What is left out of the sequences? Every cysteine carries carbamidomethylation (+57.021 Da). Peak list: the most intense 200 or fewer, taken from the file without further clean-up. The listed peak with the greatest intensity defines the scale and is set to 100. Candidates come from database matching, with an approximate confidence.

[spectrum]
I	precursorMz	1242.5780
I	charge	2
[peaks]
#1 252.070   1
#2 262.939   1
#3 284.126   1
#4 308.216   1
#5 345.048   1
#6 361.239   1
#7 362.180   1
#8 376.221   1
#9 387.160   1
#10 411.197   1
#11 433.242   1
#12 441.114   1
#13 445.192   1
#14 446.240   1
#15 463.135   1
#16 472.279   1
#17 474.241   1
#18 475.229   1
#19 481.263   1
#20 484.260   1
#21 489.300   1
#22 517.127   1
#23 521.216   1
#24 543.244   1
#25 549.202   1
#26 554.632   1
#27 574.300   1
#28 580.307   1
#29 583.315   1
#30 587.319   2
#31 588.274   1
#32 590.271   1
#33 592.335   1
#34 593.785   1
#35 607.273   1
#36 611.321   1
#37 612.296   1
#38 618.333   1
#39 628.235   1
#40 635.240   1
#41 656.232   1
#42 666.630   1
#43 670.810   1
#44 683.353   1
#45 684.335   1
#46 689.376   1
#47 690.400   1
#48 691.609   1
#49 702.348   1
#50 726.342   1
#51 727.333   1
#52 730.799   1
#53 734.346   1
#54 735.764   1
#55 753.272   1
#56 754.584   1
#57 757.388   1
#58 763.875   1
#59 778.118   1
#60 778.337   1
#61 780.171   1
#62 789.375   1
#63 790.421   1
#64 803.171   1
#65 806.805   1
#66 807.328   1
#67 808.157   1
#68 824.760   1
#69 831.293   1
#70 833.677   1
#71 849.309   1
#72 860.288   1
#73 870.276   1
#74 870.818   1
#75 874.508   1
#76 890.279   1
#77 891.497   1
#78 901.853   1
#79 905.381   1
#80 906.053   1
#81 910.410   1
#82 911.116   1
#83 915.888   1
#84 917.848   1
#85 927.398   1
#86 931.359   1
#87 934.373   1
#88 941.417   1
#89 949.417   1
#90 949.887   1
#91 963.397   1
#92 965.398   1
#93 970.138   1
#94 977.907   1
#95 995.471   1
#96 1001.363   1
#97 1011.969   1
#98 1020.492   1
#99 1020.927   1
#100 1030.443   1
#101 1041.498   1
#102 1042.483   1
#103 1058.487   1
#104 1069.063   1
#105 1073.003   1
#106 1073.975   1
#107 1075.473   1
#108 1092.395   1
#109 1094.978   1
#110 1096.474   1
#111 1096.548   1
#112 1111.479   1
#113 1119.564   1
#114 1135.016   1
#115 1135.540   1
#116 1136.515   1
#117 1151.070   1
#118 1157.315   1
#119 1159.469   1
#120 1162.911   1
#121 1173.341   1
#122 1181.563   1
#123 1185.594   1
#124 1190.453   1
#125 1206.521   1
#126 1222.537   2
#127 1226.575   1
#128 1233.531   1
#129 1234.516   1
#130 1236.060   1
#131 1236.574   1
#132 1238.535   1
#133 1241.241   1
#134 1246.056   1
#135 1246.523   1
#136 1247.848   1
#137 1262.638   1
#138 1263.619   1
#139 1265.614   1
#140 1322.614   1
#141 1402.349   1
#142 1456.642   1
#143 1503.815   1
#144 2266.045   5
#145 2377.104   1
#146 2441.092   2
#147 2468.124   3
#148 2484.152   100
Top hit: AFPSAINQDNYPN(deam)GGFTAEQITK
Est. probability: 0.50
Matched peaks: 361.239: y3 | 489.300: y4 | 618.333: y5 | 689.376: y6 | 790.421: y7 | 1263.619: y12 | 949.417: y17++ | 1041.498: y19++ | 2266.045: y21 | 474.241: b5 | 587.319: b6 | 1058.487: b10 | 472.279: y4-NH3 | 683.353: b7-H2O | 684.335: b7-NH3 | 446.240: a5 | 2484.152: precursor

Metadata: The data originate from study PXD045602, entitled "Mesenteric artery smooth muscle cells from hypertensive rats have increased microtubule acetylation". This sample is of Rattus norvegicus origin. Peptides were produced with trypsin as the protease. Tandem mass spectra were obtained on timsTOF Pro. Note that fragments of known charge are reported as if singly charged.